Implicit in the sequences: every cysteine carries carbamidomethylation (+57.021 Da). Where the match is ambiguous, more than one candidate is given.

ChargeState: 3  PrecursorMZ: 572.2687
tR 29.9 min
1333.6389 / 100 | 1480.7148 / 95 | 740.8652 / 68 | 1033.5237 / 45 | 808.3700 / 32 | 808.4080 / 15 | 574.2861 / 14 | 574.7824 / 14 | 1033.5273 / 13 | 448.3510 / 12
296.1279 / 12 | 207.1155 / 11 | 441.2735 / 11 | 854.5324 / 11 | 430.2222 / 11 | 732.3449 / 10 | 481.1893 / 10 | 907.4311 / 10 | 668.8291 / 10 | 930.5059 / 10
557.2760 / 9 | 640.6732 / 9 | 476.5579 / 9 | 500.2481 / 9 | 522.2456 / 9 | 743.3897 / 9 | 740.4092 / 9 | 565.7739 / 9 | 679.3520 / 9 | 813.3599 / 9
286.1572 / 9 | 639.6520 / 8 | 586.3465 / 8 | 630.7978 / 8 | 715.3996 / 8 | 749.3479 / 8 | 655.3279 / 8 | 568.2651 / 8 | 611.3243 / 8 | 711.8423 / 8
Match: SFFGENPKESGCLSR
Match probability: 90%
Formula: C73H111N21O25S
Monoisotopic mass: 1713.7781 Da
Precursor error: +3.6 ppm
Share of listed intensity explained: 59%
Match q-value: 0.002
Observed mass: 1713.784 Da
Order taken from the database: S1-F2, G4-E5, P7-K8, E9-R15
Annotated peaks: 808.3700 = y7, 1033.5237 = y9, 574.2861 = y10 2+, 1333.6389 = y12, 1480.7148 = y13, 740.8652 = y13 2+, 907.4311 = b8, 565.7739 = y10-NH3 2+, 732.3449 = y13-NH3 2+, 207.1155 = a2, 574.7824 = y10 2+ isotope

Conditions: Sample species: Arabidopsis thaliana. Recorded for this sample: material: seedlings; time: 10 days; extract: anti-GFP immunoprecipitation. Cleavage enzyme: trypsin. Run on timsTOF Pro, fragmented with CID.